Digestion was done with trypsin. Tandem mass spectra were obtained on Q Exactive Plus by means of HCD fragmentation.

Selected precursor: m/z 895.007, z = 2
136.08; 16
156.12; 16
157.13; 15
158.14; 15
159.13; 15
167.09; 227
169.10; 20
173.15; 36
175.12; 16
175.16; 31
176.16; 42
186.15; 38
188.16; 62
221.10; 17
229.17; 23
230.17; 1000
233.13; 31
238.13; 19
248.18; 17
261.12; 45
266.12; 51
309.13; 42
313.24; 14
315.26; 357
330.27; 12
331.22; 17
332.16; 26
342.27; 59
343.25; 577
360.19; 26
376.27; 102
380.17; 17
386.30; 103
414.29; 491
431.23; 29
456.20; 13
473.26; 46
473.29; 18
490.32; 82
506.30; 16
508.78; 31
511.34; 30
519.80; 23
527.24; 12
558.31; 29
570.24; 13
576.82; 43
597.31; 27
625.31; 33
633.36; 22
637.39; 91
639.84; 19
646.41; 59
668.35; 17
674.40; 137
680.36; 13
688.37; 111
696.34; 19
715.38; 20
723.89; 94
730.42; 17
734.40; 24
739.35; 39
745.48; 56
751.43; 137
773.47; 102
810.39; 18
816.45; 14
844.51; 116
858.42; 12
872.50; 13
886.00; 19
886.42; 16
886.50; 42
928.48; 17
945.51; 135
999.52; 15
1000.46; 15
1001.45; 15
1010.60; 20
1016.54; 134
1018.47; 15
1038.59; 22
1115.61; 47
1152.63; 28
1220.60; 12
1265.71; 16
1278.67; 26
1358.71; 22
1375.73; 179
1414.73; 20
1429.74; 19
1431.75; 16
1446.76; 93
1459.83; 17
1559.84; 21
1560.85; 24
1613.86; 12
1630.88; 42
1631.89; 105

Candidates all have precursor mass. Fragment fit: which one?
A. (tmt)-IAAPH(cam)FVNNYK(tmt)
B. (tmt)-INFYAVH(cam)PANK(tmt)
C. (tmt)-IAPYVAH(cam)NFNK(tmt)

Which one? C, (tmt)-IAPYVAH(cam)NFNK(tmt). Matched b and y ions per candidate: 7 for A, 5 for B and 26 for C.

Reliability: good, 90%
Fragment ions:
136.08	imm. Y
169.10	internal AP
230.17	tag ion
233.13	internal PY-28
238.13	internal AH(cam)-28
261.12	internal PY
266.12	internal AH(cam)
309.13	internal H(cam)N
315.26	a1
332.16	internal APY
343.25	b1
360.19	internal PYV
376.27	y1
380.17	internal AH(cam)N
386.30	a2
414.29	b2
431.23	internal APYV
456.20	internal H(cam)NF
473.26	y5(2+)
473.29	y2-17
490.32	y2
508.78	y6(2+)
511.34	b3
519.80	b7(2+)
527.24	internal AH(cam)NF
558.31	y7(2+)
570.24	internal H(cam)NFN
576.82	b8(2+)
625.31	internal PYVAH(cam)
637.39	y3
639.84	y8(2+)
646.41	a4
674.40	b4
688.37	y9(2+)
715.38	y10-17(2+)
723.89	y10(2+)
734.40	y4-17
739.35	internal PYVAH(cam)N
745.48	a5
751.43	y4
773.47	b5
844.51	b6
886.00	parent-18(2+)
886.50	parent-17(2+)
928.48	y5-17
945.51	y5
999.52	y6-17
1010.60	a7
1016.54	y6
1038.59	b7
1115.61	y7
1152.63	b8
1278.67	y8
1358.71	y9-17
1375.73	y9
1429.74	y10-17
1446.76	y10